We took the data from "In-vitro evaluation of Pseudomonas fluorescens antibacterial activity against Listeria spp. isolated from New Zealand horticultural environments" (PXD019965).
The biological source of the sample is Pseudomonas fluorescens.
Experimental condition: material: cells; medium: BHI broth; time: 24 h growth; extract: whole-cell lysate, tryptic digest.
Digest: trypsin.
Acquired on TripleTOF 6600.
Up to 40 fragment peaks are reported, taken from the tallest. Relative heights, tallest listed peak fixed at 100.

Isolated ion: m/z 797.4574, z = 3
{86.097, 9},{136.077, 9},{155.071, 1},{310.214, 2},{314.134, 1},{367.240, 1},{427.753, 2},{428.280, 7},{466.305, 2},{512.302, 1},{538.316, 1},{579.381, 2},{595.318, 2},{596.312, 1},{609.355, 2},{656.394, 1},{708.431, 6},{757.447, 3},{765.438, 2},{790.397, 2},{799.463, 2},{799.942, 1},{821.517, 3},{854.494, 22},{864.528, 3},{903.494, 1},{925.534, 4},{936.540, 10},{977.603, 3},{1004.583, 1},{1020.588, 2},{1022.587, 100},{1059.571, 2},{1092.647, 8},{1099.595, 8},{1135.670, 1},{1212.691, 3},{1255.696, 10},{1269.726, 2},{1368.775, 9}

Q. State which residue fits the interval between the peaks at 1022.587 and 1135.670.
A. Gap of 113.083 observed, consistent with residue mass 113.084 for leucine or isoleucine (L/I).

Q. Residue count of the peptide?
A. 23 residues in total.

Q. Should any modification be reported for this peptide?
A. None to report.

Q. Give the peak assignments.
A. 428.280 y4; 656.394 y6 +DI; 757.447 y7 +T; 854.494 y8 +P; 427.753 y8^2; 925.534 y9 +A; 1022.587 y10 +P; 1135.670 y11 +L; 367.240 b4; 466.305 b5 +V; 579.381 b6 +L; 765.438 b8 +DA; 864.528 b9 +V; 977.603 b10 +I; 1092.647 b11 +D; 1255.696 b12 +Y; 1368.775 b13 +L; 1004.583 y10-18; 310.214 int. VPL; 314.134 int. PTD; 86.097 L/I immonium; 136.077 Y immonium

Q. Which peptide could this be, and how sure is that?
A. GVPLVLDAVIDYLPAPTDIPAIK
Conf.: near certain, 99%

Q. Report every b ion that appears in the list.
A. b4, b5, b6, b8, b9, b10, b11, b12 and b13.

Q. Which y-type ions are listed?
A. y4, y6, y7, y8, y9, y10 and y11.